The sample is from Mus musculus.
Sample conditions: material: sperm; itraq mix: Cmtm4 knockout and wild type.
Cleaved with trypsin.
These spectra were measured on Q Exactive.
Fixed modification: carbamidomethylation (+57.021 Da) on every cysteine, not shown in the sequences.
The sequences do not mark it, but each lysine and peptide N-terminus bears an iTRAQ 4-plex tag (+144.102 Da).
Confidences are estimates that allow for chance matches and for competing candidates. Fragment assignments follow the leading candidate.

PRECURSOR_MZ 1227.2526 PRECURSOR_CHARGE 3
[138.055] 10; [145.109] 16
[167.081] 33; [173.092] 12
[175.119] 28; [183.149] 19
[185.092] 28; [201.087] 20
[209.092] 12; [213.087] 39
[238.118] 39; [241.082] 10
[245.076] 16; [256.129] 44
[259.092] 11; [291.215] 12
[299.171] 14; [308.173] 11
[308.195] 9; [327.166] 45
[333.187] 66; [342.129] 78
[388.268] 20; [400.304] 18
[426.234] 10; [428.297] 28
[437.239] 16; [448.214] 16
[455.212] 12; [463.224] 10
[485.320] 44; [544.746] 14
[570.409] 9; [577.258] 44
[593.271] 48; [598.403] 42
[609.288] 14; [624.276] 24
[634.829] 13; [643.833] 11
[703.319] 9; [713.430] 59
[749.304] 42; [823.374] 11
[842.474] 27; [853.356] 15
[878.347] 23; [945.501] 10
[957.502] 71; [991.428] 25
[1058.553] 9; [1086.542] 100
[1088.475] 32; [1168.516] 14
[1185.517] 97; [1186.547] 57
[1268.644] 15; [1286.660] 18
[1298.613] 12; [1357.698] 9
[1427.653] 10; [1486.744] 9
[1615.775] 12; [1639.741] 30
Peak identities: 175.119 (y1); 333.187 (y3); 448.214 (y4); 577.258 (y5); 749.304 (y7); 878.347 (y8); 991.428 (y9); 1088.475 (y10); 544.746 (y10^2+); 593.271 (y11^2+); 1298.613 (y12); 1427.653 (y13); 1639.741 (y15); 428.297 (b3); 485.320 (b4); 598.403 (b5); 713.430 (b6); 842.474 (b7); 957.502 (b8); 1086.542 (b9); 1286.660 (b11); 1357.698 (b12); 1486.744 (b13); 1615.775 (b14); 1168.516 (y11-17); 1268.644 (b11-18); 400.304 (a3); 570.409 (a5); 1058.553 (a9); 167.081 (internal-PS-18); 173.092 (internal-TA); 185.092 (internal-PS); 201.087 (internal-AE); 213.087 (internal-PD); 238.118 (internal-PSA-18); 241.082 (internal-EE-18); 245.076 (internal-DE); 256.129 (internal-PSA); 259.092 (internal-EE); 308.195 (internal-IPP); 327.166 (internal-PSAA); 342.129 (internal-PDE); 426.234 (internal-PSAAV); 437.239 (internal-EIPP); 455.212 (internal-PDEI); 609.288 (internal-PPLEGD); 145.109 (tag ion)
Candidates, best first:
  LGLGIDEDEVTAEEPSAAVPDEIPPLEGDEDASR (secure, 99%)
Mods: only the fixed ones
Precursor mass error: -0.9 ppm
Matched intensity: 79%
Backbone bonds with an ion: 23 of 33
Organism: Mus musculus